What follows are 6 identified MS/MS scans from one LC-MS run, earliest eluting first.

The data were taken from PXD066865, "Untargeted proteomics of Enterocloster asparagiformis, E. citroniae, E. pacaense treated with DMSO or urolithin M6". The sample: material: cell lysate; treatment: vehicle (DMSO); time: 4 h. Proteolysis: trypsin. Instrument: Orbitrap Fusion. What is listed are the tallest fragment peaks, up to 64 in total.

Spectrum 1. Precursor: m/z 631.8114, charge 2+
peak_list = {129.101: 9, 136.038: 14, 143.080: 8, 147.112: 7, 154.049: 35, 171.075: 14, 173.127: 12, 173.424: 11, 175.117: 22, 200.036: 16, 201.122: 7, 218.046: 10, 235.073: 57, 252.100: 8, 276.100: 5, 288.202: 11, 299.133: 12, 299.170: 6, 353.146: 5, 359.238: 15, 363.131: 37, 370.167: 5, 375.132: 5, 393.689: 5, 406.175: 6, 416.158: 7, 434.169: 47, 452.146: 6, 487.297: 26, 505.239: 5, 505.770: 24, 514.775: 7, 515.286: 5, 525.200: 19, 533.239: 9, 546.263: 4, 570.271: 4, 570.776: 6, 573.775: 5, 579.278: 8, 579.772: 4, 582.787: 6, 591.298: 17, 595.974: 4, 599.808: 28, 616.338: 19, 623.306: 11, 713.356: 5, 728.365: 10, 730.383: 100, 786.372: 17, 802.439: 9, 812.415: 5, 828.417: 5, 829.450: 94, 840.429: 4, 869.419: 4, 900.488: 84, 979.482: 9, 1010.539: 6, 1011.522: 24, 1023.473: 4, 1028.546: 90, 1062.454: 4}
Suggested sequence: SM(ox)QAVNEQALR (99%)
Calculated monoisotopic mass: 1261.6085 Da | Explained intensity: 71% | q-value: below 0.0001 | Stretches of unproven order: S1-M2
Peak assignments: {"730.38": "y6", "829.45": "y7", "1028.55": "y9", "900.49": "y8", "235.07": "b2", "434.17": "b4", "363.13": "b3", "599.81": "precursor-CH4SO²⁺", "487.30": "y4", "505.77": "y9-H2O²⁺", "1011.52": "y9-NH3", "175.12": "y1", "616.34": "y5", "359.24": "y3", "171.08": "b2-CH4SO", "299.13": "b3-CH4SO", "288.20": "y2", "533.24": "b5", "416.16": "b4-H2O", "514.78": "y9²⁺", "406.18": "a4", "1010.54": "y9-H2O", "299.17": "int QAV", "812.42": "y7-NH3", "276.10": "int M(ox)Q", "505.24": "a5", "370.17": "b4-CH4SO", "713.36": "y6-NH3", "579.77": "y10-NH3²⁺"}

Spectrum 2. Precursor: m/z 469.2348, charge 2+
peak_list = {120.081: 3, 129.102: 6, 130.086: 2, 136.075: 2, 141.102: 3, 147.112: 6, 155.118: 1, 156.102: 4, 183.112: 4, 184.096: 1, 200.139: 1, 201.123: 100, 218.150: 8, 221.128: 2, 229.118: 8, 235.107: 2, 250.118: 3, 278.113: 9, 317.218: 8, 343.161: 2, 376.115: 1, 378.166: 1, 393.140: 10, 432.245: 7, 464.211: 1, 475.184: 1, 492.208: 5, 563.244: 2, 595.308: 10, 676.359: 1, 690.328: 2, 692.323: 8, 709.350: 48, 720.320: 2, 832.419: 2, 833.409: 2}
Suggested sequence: DINYDVAK (99%)
Calculated monoisotopic mass: 936.4553 Da | Explained intensity: 88% | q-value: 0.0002 | Stretches of unproven order: D1-I2
Peak assignments: {"201.12": "a2", "709.35": "y6", "595.31": "y5", "393.14": "int NYD", "278.11": "int NY", "229.12": "b2", "692.32": "y6-NH3", "218.15": "y2", "317.22": "y3", "432.25": "y4", "129.10": "y1-H2O", "147.11": "y1", "492.21": "int NYDV", "250.12": "int NY-CO", "136.08": "imm. Y", "130.09": "y1-NH3", "720.32": "b6", "343.16": "b3", "378.17": "int YDV", "200.14": "y2-H2O"}

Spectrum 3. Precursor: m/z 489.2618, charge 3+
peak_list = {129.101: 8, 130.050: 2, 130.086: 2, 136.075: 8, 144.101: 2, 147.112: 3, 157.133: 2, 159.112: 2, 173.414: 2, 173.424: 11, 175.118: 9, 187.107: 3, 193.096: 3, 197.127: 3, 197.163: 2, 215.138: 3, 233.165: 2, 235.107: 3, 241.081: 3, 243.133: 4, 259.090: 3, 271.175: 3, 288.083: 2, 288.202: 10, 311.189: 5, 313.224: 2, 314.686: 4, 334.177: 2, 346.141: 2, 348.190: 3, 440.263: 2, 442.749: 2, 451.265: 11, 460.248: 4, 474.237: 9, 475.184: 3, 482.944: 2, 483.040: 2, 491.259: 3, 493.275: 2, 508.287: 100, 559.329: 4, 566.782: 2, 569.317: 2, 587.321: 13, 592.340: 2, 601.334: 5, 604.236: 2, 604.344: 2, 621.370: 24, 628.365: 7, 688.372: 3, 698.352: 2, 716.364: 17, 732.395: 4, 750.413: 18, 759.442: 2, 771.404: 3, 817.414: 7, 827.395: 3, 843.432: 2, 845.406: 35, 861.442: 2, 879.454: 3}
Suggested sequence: KIAC[+58.0055]LEEIGYLR (90%)
Peak assignments: {"508.29": "y4", "845.41": "b7", "621.37": "y5", "750.41": "y6", "716.36": "b6", "587.32": "b5", "451.27": "y3", "288.20": "y2", "175.12": "y1", "474.24": "b4", "136.08": "imm. Y", "817.41": "a7", "311.19": "y5²⁺", "559.33": "a5", "243.13": "int LE", "271.18": "y2-NH3", "879.45": "y7", "827.40": "b7-H2O", "491.26": "y4-NH3", "259.09": "int EE", "688.37": "a6", "475.18": "int AC[+58.0055]LE", "215.14": "int LE-CO", "241.08": "int EE-H2O", "604.34": "y5-NH3", "698.35": "b6-H2O", "346.14": "int IAC[+58.0055]", "313.22": "b3", "334.18": "int IGY", "861.44": "y7-H2O"}

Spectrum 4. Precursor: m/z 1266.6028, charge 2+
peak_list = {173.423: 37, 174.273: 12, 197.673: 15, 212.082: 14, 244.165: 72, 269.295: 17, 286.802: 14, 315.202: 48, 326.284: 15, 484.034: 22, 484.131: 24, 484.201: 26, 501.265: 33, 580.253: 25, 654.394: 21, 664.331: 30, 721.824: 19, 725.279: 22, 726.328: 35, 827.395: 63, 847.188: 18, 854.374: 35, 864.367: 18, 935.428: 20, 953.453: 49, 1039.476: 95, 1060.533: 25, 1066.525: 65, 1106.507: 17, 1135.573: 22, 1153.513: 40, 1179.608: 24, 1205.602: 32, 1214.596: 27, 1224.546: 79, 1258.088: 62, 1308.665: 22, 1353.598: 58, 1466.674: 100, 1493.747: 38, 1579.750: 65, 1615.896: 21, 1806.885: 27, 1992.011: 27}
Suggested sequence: (pyro)-QWDKGQQVILEANPDYYGEAPK (99%)
Calculated monoisotopic mass: 2531.1969 Da | Explained intensity: 73% | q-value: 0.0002 | Stretches of unproven order: Q1-D3, K4-Q6, P14-D15, G18-E19, P21-K22
Peak assignments: {"1466.67": "y13", "1039.48": "y9", "1224.55": "y11", "244.17": "y2", "1066.53": "b9", "1579.75": "y14", "827.40": "y7", "1258.09": "precursor-NH3²⁺", "1353.60": "y12", "953.45": "b8", "315.20": "y3", "1153.51": "y10", "1493.75": "b13", "854.37": "b7", "726.33": "b6", "501.27": "y5", "664.33": "y6", "1806.89": "y16", "580.25": "b5-H2O", "1060.53": "y19²⁺", "1179.61": "b10", "1308.67": "b11", "725.28": "int PDYYGE", "935.43": "b8-H2O"}

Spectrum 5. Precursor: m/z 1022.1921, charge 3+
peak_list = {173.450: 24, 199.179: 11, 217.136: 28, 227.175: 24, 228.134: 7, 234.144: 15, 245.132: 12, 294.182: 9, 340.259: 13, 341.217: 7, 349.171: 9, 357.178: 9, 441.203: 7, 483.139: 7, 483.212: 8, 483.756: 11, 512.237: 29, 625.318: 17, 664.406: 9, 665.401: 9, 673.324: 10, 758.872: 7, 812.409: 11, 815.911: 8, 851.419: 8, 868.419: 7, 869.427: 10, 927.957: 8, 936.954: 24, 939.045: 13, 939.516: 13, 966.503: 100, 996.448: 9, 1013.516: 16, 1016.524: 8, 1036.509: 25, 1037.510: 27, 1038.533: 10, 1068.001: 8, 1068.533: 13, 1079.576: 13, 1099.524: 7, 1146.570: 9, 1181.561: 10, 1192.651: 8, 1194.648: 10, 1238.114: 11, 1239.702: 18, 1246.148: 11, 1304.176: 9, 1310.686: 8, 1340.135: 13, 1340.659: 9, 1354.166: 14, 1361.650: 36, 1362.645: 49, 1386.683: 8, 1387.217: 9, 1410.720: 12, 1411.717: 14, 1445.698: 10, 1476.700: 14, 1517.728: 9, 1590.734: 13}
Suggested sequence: MILSETVEQREEALNELIPFQKGDFK (90%)
Calculated monoisotopic mass: 3063.5587 Da | Explained intensity: 31% | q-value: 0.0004 | Stretches of unproven order: M1-I2, T6-E12, L14-E16, P19-D24, F25-K26
Peak assignments: {"966.50": "y8", "217.14": "a2", "936.95": "b16²⁺", "1354.17": "y23²⁺", "1079.58": "y9", "245.13": "b2", "1410.72": "y24²⁺", "1246.15": "y21²⁺", "483.76": "y8²⁺", "1445.70": "b12", "357.18": "int VEQ", "294.18": "y2", "927.96": "b16-H2O²⁺", "1310.69": "y22²⁺", "1016.52": "precursor-NH3³⁺", "758.87": "b13²⁺"}

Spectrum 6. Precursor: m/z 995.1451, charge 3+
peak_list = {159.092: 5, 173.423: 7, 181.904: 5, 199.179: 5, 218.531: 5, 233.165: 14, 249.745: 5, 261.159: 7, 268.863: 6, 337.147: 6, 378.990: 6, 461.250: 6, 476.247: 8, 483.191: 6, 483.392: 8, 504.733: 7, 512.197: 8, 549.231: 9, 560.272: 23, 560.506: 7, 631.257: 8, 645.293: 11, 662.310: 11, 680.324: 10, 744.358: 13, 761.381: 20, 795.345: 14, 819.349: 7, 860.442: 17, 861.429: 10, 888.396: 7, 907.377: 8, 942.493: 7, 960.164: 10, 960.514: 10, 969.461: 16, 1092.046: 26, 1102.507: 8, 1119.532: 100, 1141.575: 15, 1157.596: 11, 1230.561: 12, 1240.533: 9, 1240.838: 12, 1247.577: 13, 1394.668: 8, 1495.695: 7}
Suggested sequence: NYDGVLVVVSPDTETFQPNLDEFEQK (90%)
Calculated monoisotopic mass: 2982.4135 Da | Explained intensity: 51% | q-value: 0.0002 | Stretches of unproven order: N1-V5, V9-E14, P18-L20, E22-K26
Peak assignments: {"1119.53": "y9", "560.27": "y9²⁺", "761.38": "b7", "860.44": "b8", "795.35": "y6", "1247.58": "y10", "744.36": "b7-NH3", "1230.56": "y10-NH3", "645.29": "b6-NH3", "662.31": "b6", "680.32": "y5", "549.23": "b5", "1102.51": "y9-NH3", "1394.67": "y11", "1495.70": "y12", "942.49": "b9-NH3"}